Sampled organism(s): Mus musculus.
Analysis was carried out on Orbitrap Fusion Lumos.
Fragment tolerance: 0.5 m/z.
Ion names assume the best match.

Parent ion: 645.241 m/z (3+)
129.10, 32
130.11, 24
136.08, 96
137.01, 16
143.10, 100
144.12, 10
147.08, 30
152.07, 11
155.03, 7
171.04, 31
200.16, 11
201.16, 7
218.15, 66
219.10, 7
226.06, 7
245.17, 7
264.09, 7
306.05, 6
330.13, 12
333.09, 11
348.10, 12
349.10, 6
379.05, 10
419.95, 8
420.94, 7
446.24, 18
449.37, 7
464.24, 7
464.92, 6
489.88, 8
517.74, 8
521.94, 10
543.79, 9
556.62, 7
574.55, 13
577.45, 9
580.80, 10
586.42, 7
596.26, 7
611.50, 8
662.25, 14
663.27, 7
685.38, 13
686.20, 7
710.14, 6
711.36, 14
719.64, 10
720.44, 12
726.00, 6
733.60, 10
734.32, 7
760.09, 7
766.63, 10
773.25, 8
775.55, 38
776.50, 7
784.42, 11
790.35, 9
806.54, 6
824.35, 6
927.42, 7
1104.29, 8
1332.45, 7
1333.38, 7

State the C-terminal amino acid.
Lysine, i.e. K.

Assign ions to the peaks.
y1	147.08
y2	218.15
y3	333.09
y4	446.24
y6	662.25
y7	790.35
y8	927.42
y8++	464.24
y9++	521.94
y9+++	348.10
y10++	586.42
y12++	734.32
y12+++	489.88
b2	171.04
y1-H2O	129.10
y2-H2O	200.16
y7-NH3	773.25
y10-H2O++	577.45
y12-H3PO4++	685.38
a2	143.10
y6 isotope	663.27

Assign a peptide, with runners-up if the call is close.
AVES[Phospho]T[Phospho]DEDHQTDLDAK (high, 99%)

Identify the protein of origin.
HIRA-interacting protein 3 (Hirip3, Q8BLH7), residues 131 to 146.